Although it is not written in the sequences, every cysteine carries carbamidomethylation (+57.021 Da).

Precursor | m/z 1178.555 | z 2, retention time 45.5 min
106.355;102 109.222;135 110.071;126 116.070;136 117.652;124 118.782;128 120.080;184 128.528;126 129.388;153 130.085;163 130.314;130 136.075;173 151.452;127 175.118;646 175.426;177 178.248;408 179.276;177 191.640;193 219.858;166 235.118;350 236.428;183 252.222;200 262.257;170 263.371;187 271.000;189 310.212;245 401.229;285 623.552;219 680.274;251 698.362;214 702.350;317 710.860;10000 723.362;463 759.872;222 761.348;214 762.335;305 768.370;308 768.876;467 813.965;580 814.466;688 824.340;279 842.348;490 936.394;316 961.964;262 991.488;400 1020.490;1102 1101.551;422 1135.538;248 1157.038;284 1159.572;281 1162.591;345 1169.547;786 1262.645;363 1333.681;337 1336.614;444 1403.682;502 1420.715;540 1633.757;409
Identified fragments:
- 175.118: y(1) +R
- 723.362: y(6)
- 1020.490: y(9) +PAE
- 1420.715: y(12) +PFR
- 710.860: y(12)++
- 768.370: y(13)++ +D
- 936.394: b(9)
- 1336.614: b(12) +PFR
- 1633.757: b(15) +PAE
- 1159.572: y(10)-NH3
- 1403.682: y(12)-NH3
- 702.350: y(12)-NH3++
- 1169.547: prec-H2O++
- 401.229: internal PFR
- 698.362: internal PFRPAE
- 120.080: imm(F)
- 136.075: imm(Y)
- 768.876: y(13)++ M+1
Possible sequences:
- SSPYGTVEDPFRPAELCFGAR - 0.90
Modifications: only the fixed ones
Monoisotopic mass: 2355.0954 Da
Backbone bonds with an ion: 5 of 20
Observed mass: 2355.095 Da

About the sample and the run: Source species: Prevotella intermedia ATCC 25611 = DSM 20706. Experimental condition: strain: ATCC 25611. Enzyme: trypsin. The mass spectrometer used for acquisition was Orbitrap Fusion Lumos.